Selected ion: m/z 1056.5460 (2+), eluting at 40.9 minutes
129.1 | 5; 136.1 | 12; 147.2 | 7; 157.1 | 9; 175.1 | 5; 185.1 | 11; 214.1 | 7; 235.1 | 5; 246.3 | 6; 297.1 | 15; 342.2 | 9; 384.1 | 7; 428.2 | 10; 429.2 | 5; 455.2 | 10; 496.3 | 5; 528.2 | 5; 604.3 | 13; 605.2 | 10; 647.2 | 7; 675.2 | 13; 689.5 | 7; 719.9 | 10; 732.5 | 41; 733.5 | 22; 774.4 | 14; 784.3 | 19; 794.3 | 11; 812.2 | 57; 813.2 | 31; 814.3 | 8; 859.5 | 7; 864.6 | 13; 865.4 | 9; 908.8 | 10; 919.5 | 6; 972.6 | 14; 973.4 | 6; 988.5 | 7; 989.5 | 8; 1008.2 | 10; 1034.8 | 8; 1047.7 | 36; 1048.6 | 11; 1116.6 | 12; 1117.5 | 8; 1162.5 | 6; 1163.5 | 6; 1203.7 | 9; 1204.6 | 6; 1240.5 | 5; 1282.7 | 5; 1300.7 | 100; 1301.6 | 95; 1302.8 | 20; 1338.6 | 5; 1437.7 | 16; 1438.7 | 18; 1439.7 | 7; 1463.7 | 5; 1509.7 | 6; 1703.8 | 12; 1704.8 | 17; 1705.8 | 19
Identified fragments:
mz,ion
175.1,y1 +R
604.3,y6
774.4,y8 +AV
1116.6,y12
1203.7,y13 +S
1300.7,y14 +P
1437.7,y15 +H
719.9,y15++
908.8,y19++
1008.2,y21++ +AQ
297.1,b3 +PAQ
384.1,b4 +S
528.2,b6 +SG
675.2,b7 +F
812.2,b8 +H
1338.6,b14
157.1,y1-H2O
214.1,y2-H2O
428.2,y4-H2O
1282.7,y14-H2O
794.3,b8-H2O
647.2,a7
784.3,a8
972.6,y10 or y20++
1047.7,precursor-H2O++
813.2,b8 M+1
1117.5,y12 M+1
1204.6,y13 M+1
1301.6,y14 M+1
1438.7,y15 M+1
Match: PAQSSGFHPSGSVVAVGTLTGR
ID confidence: high, 99%
Not ruled out: none in contention
Modified residues: none; Molecular formula: C91H146N28O30; Theoretical neutral mass: 2111.0760 Da; Mass error: +0.7 ppm; Matched intensity: 63%; Bond coverage: 11 of 21; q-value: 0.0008; Species: Mus musculus; Neutral mass: 2111.077 Da; Cleavage: one end was not made by the enzyme; Order taken from the database: A2-Q3, S5-G6, G11-V14, A15-V16, G17-G21

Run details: Peptides were generated by digestion with trypsin. The instrument in this experiment was Orbitrap Fusion; ions were fragmented by HCD. Low-resolution MS/MS; allow 0.5 m/z on fragment masses.